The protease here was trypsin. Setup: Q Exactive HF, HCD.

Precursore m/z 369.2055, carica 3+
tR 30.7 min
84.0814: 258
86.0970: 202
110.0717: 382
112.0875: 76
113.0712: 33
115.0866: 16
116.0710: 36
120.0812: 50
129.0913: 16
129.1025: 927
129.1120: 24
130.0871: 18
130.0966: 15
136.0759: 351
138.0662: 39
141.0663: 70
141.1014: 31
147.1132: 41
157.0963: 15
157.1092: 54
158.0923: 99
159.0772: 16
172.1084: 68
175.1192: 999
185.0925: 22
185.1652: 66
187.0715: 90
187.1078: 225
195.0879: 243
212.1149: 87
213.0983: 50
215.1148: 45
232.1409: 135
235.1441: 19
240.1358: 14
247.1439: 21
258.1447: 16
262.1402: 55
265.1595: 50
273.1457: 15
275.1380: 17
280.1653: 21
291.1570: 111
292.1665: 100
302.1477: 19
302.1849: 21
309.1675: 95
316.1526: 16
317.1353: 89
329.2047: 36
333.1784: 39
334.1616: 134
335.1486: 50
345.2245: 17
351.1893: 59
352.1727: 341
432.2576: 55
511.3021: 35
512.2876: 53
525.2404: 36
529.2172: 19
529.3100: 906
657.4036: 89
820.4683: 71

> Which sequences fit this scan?
1. ADVYKPSLGR 99%

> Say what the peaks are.
m/z 84.08: imm(K-NH3)
m/z 86.10: imm(L/I)
m/z 112.09: imm(R-NH3)
m/z 129.11: imm(R)
m/z 136.08: imm(Y)
m/z 157.10: int PS-CO
m/z 157.11: y1-H2O+
m/z 158.09: y1-NH3+
m/z 159.08: a2+
m/z 175.12: y1+
m/z 185.09: int PS
m/z 187.07: b2+
m/z 215.11: y2-NH3+
m/z 232.14: y2+
m/z 258.14: a3+
m/z 265.16: y5++
m/z 292.17: int YK
m/z 329.20: y6++
m/z 345.22: y3+
m/z 432.26: y4+
m/z 511.30: y5-H2O+
m/z 512.29: y5-NH3+
m/z 529.31: y5+
m/z 657.40: y6+
m/z 820.47: y7+

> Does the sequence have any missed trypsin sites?
None were missed.

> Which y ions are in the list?
y1, y2, y3, y4, y5, y6 and y7.

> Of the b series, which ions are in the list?
b2.